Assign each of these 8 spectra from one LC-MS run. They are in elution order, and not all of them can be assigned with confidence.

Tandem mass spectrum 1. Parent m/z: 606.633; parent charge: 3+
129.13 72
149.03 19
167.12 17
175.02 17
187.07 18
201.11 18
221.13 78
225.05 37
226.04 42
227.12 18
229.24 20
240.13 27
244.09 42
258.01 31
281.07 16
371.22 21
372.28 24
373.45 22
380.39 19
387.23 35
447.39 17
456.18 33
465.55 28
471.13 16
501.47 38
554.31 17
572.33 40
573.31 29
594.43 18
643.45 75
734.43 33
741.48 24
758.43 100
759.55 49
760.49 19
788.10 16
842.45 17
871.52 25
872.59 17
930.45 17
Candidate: ENKEEETSIDAAEKPK - high, 99%
Peaks accounted for:
m/z 129.13: y1-H2O+
m/z 244.09: b2+
m/z 372.28: y3+
m/z 380.39: b6++
m/z 501.47: y4+
m/z 554.31: y5-H2O+
m/z 572.33: y5+
m/z 643.45: y6+
m/z 741.48: y7-NH3+ or b6-H2O+
m/z 758.43: y7+
m/z 759.55: y7+ isotope
m/z 788.10: y14++ or b14++
m/z 842.45: b7-H2O+
m/z 871.52: y8+
m/z 872.59: y8+ isotope

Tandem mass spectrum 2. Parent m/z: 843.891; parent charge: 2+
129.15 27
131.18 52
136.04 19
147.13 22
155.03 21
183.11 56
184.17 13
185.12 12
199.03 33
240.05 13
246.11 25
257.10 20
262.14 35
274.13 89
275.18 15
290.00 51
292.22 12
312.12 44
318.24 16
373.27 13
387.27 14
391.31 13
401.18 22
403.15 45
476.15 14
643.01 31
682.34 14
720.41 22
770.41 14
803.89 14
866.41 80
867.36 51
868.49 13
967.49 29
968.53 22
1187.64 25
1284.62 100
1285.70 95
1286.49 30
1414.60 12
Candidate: IC(+57.02)EPGYTPSYKEDK - high, 99%
Peaks accounted for:
m/z 129.15: y1-H2O+
m/z 136.04: imm Y
m/z 147.13: y1+
m/z 246.11: a2+
m/z 257.10: b2-NH3+
m/z 262.14: y2+
m/z 274.13: b2+
m/z 373.27: y3-H2O+
m/z 391.31: y3+
m/z 403.15: b3+
m/z 643.01: y11++
m/z 682.34: y5+
m/z 720.41: b6+
m/z 866.41: y7+
m/z 867.36: y7+ isotope
m/z 967.49: y8+
m/z 968.53: y8+ isotope
m/z 1187.64: y10+
m/z 1284.62: y11+
m/z 1285.70: y11+ isotope

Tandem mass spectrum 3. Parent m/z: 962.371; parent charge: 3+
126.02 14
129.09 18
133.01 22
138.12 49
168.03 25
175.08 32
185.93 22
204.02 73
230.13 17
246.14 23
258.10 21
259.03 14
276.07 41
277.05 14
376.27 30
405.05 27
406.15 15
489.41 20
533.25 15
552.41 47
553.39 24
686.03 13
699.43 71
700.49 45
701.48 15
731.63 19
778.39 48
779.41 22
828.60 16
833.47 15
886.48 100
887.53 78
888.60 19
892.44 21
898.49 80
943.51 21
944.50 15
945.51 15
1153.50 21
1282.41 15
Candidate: KLDDGEEC(+57.02)DC(+57.02)GPVQEC(+57.02)TNPC(+57.02)C(+57.02)DAR - fairly high, 90%
Peaks accounted for:
m/z 175.08: y1+
m/z 246.14: y2+
m/z 778.39: y6+
m/z 779.41: y6+ isotope
m/z 892.44: y7+
m/z 1153.50: y9+
m/z 1282.41: y10+

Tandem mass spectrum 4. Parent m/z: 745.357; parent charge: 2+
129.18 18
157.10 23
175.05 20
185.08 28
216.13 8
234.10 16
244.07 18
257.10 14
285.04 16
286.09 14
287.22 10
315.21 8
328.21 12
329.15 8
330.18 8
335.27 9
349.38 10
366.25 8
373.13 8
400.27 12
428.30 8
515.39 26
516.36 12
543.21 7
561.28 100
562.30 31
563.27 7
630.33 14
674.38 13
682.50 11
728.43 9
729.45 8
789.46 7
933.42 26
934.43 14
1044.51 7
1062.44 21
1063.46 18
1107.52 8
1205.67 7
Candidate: LASGVEGSDIPDDSK - high, 99%
Peaks accounted for:
m/z 129.18: y1-H2O+
m/z 157.10: a2+
m/z 185.08: b2+
m/z 216.13: y2-H2O+
m/z 234.10: y2+
m/z 244.07: a3+
m/z 329.15: b4+
m/z 400.27: a5+
m/z 428.30: b5+
m/z 543.21: y5-H2O+
m/z 561.28: y5+
m/z 562.30: y5+ isotope
m/z 674.38: y6+
m/z 789.46: y7+
m/z 933.42: y9+
m/z 934.43: y9+ isotope
m/z 1044.51: y10-H2O+
m/z 1062.44: y10+

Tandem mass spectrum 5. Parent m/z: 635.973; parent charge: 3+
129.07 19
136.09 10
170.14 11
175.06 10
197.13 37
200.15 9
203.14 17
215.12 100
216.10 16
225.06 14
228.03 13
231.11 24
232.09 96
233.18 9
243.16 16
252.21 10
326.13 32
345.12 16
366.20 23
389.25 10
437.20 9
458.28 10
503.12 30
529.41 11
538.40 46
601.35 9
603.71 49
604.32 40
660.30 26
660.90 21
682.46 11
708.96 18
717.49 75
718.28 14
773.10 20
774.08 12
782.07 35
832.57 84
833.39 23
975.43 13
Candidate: EITENLMATGDLDRDGR - high, 99%
Peaks accounted for:
m/z 175.06: y1+
m/z 215.12: a2+
m/z 225.06: b2-H2O+
m/z 232.09: y2+
m/z 243.16: b2+
m/z 252.21: y4++
m/z 326.13: b3-H2O+
m/z 366.20: y6++
m/z 503.12: y4+ or y9++
m/z 529.41: y10-H2O++
m/z 538.40: y10++
m/z 603.71: y11++
m/z 660.30: y12++
m/z 717.49: y13++
m/z 782.07: y14++
m/z 832.57: y15++

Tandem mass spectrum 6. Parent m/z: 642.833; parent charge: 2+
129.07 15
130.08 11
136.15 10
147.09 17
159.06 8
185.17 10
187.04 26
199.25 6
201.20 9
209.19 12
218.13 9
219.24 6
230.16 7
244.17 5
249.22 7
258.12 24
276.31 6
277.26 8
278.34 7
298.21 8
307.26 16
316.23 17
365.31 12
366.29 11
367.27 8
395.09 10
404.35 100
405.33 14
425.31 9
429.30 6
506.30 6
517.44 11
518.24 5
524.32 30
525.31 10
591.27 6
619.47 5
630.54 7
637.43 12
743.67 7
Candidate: EPGEELLIPC(+57.02)K - high, 99%
Peaks accounted for:
m/z 129.07: y1-H2O+
m/z 147.09: y1+
m/z 199.25: a2+
m/z 209.19: b2-H2O+
m/z 307.26: y2+
m/z 395.09: b4-H2O+
m/z 404.35: y3+
m/z 405.33: y3+ isotope
m/z 517.44: y4+
m/z 524.32: b5-H2O+
m/z 525.31: b5-H2O+ isotope
m/z 630.54: y5+
m/z 637.43: b6-H2O+
m/z 743.67: y6+

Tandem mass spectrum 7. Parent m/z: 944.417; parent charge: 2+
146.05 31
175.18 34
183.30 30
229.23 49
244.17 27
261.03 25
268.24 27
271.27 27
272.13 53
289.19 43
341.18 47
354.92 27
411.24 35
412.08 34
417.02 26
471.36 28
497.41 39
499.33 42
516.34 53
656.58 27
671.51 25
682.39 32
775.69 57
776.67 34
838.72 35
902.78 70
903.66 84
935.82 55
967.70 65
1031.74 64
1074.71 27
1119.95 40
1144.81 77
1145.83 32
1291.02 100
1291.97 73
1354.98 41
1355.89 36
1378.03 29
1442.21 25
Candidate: QC(+57.02)SASPLLEAC(+57.02)AFM(+15.99)MR - low, 50%; else QC(+57.02)SASPLLEAC(+57.02)AFMM(+15.99)R - low, 40%
Positional isomers that this scan does not fully resolve.
Peaks accounted for, taking the likeliest candidate:
m/z 175.18: y1+
m/z 271.27: b2-H2O+
m/z 289.19: b2+
m/z 516.34: b5-H2O+ or y8++
m/z 671.51: y5+
m/z 902.78: y7+
m/z 935.82: precursor-H2O++
m/z 1031.74: y8+
m/z 1144.81: y9+
m/z 1145.83: y9+ isotope
m/z 1354.98: y11+
m/z 1355.89: y11+ isotope

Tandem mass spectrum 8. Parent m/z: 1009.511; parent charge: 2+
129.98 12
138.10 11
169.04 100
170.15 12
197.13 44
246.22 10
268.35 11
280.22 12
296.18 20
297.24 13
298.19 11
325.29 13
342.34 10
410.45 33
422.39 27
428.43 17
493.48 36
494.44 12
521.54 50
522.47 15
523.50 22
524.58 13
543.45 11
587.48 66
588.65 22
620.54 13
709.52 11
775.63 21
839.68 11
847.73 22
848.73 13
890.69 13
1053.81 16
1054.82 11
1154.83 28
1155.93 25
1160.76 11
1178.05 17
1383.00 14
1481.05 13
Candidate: QNVPVVNITYDSTPEDVK - fairly high, 90%
Peaks accounted for:
m/z 246.22: y2+
m/z 325.29: b3-NH3+
m/z 342.34: b3+
m/z 422.39: b4-NH3+
m/z 521.54: b5-NH3+
m/z 522.47: b5-NH3+ isotope
m/z 587.48: y5+
m/z 588.65: y5+ isotope
m/z 620.54: b6-NH3+
m/z 775.63: y7+
m/z 847.73: b8-NH3+
m/z 848.73: b8-NH3+ isotope
m/z 890.69: y8+
m/z 1053.81: y9+
m/z 1054.82: y9+ isotope
m/z 1154.83: y10+
m/z 1155.93: y10+ isotope
m/z 1481.05: y13+

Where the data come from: In terms of species, the sample is from Sus scrofa domesticus. The sample: strain: Yorkshire; material: seminal plasma extracellular vesicles; extract: ultracentrifugation-isolated vesicles, urea lysis, FASP trypsin digest. The enzyme used for digestion was trypsin. MS instrument: Orbitrap Fusion | fragmentation: HCD. Expect fragment mass errors of up to 0.5 m/z.